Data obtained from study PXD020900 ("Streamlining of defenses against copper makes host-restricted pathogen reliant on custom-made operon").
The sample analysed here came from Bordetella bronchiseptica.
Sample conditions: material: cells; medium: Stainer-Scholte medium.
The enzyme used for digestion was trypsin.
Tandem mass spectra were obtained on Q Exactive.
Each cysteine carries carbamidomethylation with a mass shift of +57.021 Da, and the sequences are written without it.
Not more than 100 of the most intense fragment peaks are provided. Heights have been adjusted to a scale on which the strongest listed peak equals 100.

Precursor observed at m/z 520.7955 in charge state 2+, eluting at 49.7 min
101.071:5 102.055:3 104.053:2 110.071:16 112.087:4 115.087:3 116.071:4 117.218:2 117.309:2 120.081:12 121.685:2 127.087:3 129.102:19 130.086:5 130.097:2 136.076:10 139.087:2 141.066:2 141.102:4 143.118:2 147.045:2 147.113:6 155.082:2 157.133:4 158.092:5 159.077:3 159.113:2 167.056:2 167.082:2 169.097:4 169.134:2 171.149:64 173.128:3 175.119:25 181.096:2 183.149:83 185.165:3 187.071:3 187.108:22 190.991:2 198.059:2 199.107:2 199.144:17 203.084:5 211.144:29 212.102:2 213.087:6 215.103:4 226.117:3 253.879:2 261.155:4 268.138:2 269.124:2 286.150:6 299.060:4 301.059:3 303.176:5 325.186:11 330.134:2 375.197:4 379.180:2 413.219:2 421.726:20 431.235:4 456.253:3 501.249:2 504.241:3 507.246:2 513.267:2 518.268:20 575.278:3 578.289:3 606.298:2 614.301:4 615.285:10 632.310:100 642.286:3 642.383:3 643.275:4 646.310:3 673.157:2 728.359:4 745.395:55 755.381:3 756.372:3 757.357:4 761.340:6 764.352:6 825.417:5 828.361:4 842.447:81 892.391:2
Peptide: VVPLNSQQR [firm]
Mods: none
Elemental formula: C44H77N15O14
Monoisotopic mass: 1039.5774 Da
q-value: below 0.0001
Protein match: General L-amino acid-binding periplasmic protein AapJ (aapJ_3, A0ABR4RH99)
Taxon: Bordetella bronchiseptica
Neutral mass: 1039.576 Da
Peak labels:
y5 632.310
int. PL-CO 183.149
y7 842.447
a2 171.149
y6 745.395
int. PL 211.144
y1 175.119
y7^2+ 421.726
y4 518.268
b2 199.144
int. PLN 325.186
y5-NH3 615.285
y2-NH3 286.150
y7-NH3 825.417
y2 303.176
y1-NH3 158.092
immonium Q 101.071
immonium R-NH3 112.087
y5-H2O 614.301
y3 431.235